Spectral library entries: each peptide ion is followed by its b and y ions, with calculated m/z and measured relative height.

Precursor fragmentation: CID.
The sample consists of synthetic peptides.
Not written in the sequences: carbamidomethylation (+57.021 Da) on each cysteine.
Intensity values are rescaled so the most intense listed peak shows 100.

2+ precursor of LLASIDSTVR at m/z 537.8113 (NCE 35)
227.175 25 b_2
274.187 2 y_2
298.213 8 b_3
375.235 2 y_3
385.245 7 b_4
424.727 6 y_8++
462.267 8 y_4
481.269 7 y_9++
498.329 9 b_5
577.294 37 y_5
613.356 5 b_6
690.378 17 y_6
700.388 1 b_7
777.410 31 y_7
848.447 100 y_8
961.531 2 y_9

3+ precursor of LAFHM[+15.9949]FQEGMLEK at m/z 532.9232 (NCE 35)
185.128 9 b_2
276.155 2 y_2
353.676 1 y_6++
382.183 5 b_6++
389.239 6 y_3
417.705 2 y_7++
446.213 27 b_7++
469.256 2 b_4
491.239 4 y_8++
510.734 20 b_8++
520.280 4 y_4
564.757 2 y_9++
577.301 27 y_5
604.765 5 b_10++
616.291 2 b_5
633.286 8 y_10++
661.307 4 b_11++
706.344 100 y_6
725.828 2 b_12++
742.339 44 y_12++
763.360 5 b_6
834.403 5 y_7
891.418 2 b_7

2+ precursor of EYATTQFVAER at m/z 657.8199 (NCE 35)
293.113 8 b_2
304.162 17 y_2
364.150 3 b_3
375.199 100 y_3
425.725 3 y_7++
465.198 7 b_4
474.267 39 y_4
476.248 15 y_8++
511.767 64 y_9++
566.246 5 b_5
593.299 19 y_10++
621.336 85 y_5
694.304 10 b_6
749.394 56 y_6
841.373 3 b_7
850.442 63 y_7
940.441 17 b_8
951.489 37 y_8
1011.478 5 b_9
1022.527 36 y_9
1140.521 7 b_10